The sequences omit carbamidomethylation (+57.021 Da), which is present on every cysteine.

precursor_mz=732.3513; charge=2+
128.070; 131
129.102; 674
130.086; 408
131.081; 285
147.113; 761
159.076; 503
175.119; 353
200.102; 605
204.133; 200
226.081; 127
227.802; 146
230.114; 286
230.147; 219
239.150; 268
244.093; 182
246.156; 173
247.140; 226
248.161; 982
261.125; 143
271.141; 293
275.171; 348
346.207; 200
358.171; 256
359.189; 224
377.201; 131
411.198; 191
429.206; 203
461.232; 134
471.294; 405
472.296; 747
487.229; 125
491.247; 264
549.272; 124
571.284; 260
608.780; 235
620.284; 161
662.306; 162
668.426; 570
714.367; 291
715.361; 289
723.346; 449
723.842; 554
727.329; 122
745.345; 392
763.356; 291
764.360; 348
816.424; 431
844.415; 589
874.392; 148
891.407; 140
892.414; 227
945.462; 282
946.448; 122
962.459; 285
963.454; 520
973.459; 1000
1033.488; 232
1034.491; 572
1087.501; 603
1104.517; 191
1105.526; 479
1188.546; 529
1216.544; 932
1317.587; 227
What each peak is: 147.113 [y1], 248.161 [y2], 377.201 [y3], 491.247 [y4], 620.284 [y5], 571.284 [b5], 745.345 [b7], 844.415 [b8], 973.459 [b9], 487.229 [b9^2], 1087.501 [b10], 1216.544 [b11], 608.780 [b11^2], 1317.587 [b12], 129.102 [y1-18], 130.086 [y1-17], 230.147 [y2-18], 359.189 [y3-18], 239.150 [b2-17], 727.329 [b7-18], 816.424 [a8], 945.462 [a9], 1188.546 [a11], 723.346 [precursor-18^2], 723.842 [precursor-17^2], 226.081 [internal EN-18], 244.093 [internal EN]
Peptide candidates:
* VREGESSVENETK 0.99
Mass error: -1.3 ppm; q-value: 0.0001; Neutral mass: 1462.688 Da; Residues whose order the peaks leave open: V1-E5

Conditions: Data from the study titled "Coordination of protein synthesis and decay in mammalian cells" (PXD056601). This one is from Mus musculus. Digestion: trypsin. Instrument used: Orbitrap Exploris 480. Fragmentation used: HCD.